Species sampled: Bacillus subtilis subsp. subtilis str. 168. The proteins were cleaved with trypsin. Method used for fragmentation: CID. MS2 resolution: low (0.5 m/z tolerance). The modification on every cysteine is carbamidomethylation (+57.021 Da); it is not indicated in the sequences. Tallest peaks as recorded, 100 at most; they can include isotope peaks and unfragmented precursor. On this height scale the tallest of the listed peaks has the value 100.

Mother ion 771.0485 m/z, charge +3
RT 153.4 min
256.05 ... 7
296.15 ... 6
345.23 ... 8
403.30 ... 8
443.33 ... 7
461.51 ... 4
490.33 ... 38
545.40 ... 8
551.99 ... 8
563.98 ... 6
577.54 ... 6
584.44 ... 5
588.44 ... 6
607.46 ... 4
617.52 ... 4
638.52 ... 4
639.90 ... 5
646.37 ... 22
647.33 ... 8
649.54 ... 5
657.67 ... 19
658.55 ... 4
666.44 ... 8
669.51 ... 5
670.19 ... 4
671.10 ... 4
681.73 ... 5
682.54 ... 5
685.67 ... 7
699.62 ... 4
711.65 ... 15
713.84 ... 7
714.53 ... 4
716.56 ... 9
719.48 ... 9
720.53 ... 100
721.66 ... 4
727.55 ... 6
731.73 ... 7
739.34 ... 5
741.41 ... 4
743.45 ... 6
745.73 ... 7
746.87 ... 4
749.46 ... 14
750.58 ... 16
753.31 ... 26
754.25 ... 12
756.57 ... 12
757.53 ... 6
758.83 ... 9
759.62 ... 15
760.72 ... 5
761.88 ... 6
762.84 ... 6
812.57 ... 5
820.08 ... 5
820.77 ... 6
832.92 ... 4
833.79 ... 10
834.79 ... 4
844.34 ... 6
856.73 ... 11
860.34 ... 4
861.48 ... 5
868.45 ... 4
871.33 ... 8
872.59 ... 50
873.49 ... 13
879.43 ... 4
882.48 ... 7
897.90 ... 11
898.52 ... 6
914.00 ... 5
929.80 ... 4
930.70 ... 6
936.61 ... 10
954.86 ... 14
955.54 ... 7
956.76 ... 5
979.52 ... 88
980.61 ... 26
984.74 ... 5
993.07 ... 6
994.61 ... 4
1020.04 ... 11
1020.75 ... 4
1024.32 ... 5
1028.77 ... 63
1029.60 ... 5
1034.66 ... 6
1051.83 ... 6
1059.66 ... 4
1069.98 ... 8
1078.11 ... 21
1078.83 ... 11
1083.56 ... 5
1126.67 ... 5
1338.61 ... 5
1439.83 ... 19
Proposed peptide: [Carbamyl]-LVFNEILPESFPYMNEPTK - strong
Modifications: carbamylation on the N-terminus
Chemical formula: C107H159N23O32S
Bonds covered: 14 of 18
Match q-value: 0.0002
Interpreted peaks:
| m/z | ion |
|---|---|
| 345.23 | y3 |
| 403.30 | b3 |
| 490.33 | y8^2+ |
| 563.98 | y9^2+ |
| 588.44 | y5 |
| 607.46 | y10^2+ |
| 646.37 | b5 |
| 647.33 | b5 13C |
| 711.65 | y12-H2O^2+ |
| 719.48 | y6 |
| 720.53 | y12^2+ |
| 759.62 | b6 |
| 760.72 | b6 13C |
| 833.79 | y14^2+ |
| 872.59 | b7 |
| 873.49 | b7 13C |
| 882.48 | y7 |
| 897.90 | y15^2+ |
| 954.86 | y16^2+ |
| 979.52 | y8 |
| 980.61 | y8 13C |
| 1028.77 | y17^2+ |
| 1078.11 | y18^2+ |
| 1126.67 | y9 |
| 1439.83 | y12 |